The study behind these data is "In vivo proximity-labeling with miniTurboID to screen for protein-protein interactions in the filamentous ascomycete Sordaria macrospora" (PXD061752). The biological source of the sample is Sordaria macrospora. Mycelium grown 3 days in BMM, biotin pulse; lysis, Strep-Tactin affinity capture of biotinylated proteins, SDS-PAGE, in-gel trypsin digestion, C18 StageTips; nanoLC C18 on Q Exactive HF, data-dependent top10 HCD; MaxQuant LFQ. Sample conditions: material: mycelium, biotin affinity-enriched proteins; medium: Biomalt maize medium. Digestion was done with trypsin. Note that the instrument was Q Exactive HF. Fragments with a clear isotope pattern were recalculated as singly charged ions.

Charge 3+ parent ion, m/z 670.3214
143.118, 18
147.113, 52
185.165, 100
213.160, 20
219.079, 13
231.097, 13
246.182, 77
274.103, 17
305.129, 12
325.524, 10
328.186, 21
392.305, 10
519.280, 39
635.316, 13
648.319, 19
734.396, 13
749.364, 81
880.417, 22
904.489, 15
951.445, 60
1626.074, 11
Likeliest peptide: VLDMQDGSIVAMTETGDVK
Estimated confidence: 99%
Calculated mass: 2007.9493 Da | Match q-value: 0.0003 | From protein: Translation elongation factor IF5A C-terminal domain-containing protein (SMACR_01601, A0A8S8ZZ67) | Position in protein: 108-126 | Organism: Sordaria macrospora | Measured neutral mass: 2007.942 Da
What each peak is:
- y1, 147.113
- a2, 185.165
- b2, 213.160
- int(TE), 231.097
- y2, 246.182
- int(TGD), 274.103
- b3, 328.186
- y5, 519.280
- y6, 648.319
- y7, 749.364
- y8, 880.417
- y9, 951.445